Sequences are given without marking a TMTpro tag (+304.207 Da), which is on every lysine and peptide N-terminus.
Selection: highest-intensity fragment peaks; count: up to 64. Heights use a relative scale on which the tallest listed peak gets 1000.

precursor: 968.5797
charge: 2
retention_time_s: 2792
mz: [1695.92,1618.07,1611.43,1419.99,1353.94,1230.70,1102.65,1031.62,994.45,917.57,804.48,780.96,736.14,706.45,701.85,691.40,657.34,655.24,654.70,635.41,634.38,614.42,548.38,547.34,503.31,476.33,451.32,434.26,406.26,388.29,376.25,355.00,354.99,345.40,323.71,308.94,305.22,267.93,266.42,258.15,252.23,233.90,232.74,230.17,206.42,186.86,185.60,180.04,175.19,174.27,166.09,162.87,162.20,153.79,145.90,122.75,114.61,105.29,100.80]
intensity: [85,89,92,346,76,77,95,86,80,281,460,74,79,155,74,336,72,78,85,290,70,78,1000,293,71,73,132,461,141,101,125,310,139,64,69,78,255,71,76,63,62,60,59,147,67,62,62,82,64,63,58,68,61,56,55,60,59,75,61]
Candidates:
- EISGIINAQASPK (confident)
Mods: only the fixed ones | Precursor error: +8.4 ppm | Intensity explained: 53% | Cleavages seen: 12 of 12 | Protein match: 11-beta-hydroxysteroid dehydrogenase 1 (Hsd11b1, P50172) | Protein positions: 226-238 | Organism: Mus musculus | Order taken from the database: none
Matched peaks: y1 = 451.32; y2 = 548.38; y3 = 635.41; y4 = 706.45; b1 = 434.26; b2 = 547.34; b3 = 634.38; b4 = 691.40; b5 = 804.48; b6 = 917.57; b7 = 1031.62; b8 = 1102.65; b9 = 1230.70; a1 = 406.26; int ISG = 258.15; cleaved tag = 305.22

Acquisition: Sample from Mus musculus. Sample conditions: run type: fraction series; material: white adipose tissue; fraction: basic pH reverse phase fraction 34. The digestion used trypsin. Recorded with HCD fragmentation (instrument: Q Exactive HF).